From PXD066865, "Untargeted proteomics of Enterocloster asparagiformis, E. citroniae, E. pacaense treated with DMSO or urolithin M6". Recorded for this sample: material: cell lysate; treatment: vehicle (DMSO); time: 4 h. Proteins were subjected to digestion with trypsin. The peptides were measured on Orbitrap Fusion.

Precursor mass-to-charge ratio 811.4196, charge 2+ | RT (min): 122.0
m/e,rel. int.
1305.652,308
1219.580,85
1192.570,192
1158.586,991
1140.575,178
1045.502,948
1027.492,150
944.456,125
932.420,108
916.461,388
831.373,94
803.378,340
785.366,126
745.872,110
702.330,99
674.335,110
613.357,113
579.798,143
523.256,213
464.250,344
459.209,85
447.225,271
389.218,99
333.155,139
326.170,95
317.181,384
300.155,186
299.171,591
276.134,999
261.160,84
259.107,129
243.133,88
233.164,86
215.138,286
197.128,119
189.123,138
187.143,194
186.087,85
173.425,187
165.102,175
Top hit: LTEDSKEIEIFQGL
Match confidence: 99%
Calculated monoisotopic mass: 1620.8247 Da; Precursor mass error: -0.0 ppm; Explained intensity: 86%; Cleavages seen: 10 of 13; Measured neutral mass: 1620.825 Da
Assigned peaks: 189.123 -> y2, 317.181 -> y3, 464.250 -> y4, 215.138 -> b2, 459.209 -> b4, 674.335 -> b6, 803.378 -> b7, 916.461 -> b8, 1045.502 -> b9, 523.256 -> b9++, 1158.586 -> b10, 579.798 -> b10++, 1305.652 -> b11, 745.872 -> b13++, 299.171 -> y3-H2O, 300.155 -> y3-NH3, 447.225 -> y4-NH3, 197.128 -> b2-H2O, 326.170 -> b3-H2O, 785.366 -> b7-H2O, 1027.492 -> b9-H2O, 1140.575 -> b10-H2O, 187.143 -> a2, 186.087 -> int QG, 233.164 -> int IF-CO, 243.133 -> int EI, 261.160 -> int IF, 276.134 -> int FQ, 333.155 -> int FQG, 389.218 -> int IFQ